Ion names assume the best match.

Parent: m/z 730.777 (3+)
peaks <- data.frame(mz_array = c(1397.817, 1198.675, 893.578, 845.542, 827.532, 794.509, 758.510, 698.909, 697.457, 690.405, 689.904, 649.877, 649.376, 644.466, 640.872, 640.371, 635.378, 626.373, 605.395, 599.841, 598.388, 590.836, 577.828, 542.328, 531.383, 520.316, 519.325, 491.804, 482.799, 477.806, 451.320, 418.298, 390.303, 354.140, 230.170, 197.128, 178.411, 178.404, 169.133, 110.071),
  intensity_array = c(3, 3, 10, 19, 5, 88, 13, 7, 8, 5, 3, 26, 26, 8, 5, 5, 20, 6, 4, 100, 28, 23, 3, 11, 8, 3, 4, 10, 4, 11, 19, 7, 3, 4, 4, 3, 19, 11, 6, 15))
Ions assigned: 451.320 (y1); 598.388 (y2); 697.457 (y3); 794.509 (y4); 893.578 (y5); 418.298 (b1); 531.383 (b2); 644.466 (b3); 758.510 (b4); 845.542 (b5); 491.804 (b6(2+)); 542.328 (b7(2+)); 1198.675 (b8); 599.841 (b8(2+)); 649.376 (b9(2+)); 698.909 (b10(2+)); 827.532 (b5-18); 482.799 (b6-18(2+)); 590.836 (b8-18(2+)); 640.371 (b9-18(2+)); 689.904 (b10-18(2+)); 390.303 (a1); 169.133 (int(VP-28)); 197.128 (int(VP)); 354.140 (int(HTD)); 110.071 (imm. H); 640.872 (b9-18(2+)+i); 649.877 (b9(2+)+i); 690.405 (b10-18(2+)+i)
Call: [TMTpro]-ILLNSHTDVVPVFK[TMTpro] (prob. 99%)
Chemical formula: C90[13C]14H170N20[15N]4O26; Share of listed intensity explained: 84%; Cleavages seen: 13 of 13; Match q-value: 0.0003; Protein match: Aminoacylase-1 (ACY1, Q03154); Organism: Homo sapiens; Precursor neutral mass: 2189.309 Da

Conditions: Sample from Homo sapiens. Sample conditions: strain: HCT116; material: cell lysate; extract: soluble fraction after 48-58 °C heat gradient; multiplexed treatments: water control, O-acetyl-ADP-ribose, ADP-ribose, nicotinamide, NAD, AMP (1 mM each). Digestion enzyme: trypsin. Spectra from Orbitrap Fusion Lumos, fragmentation method HCD.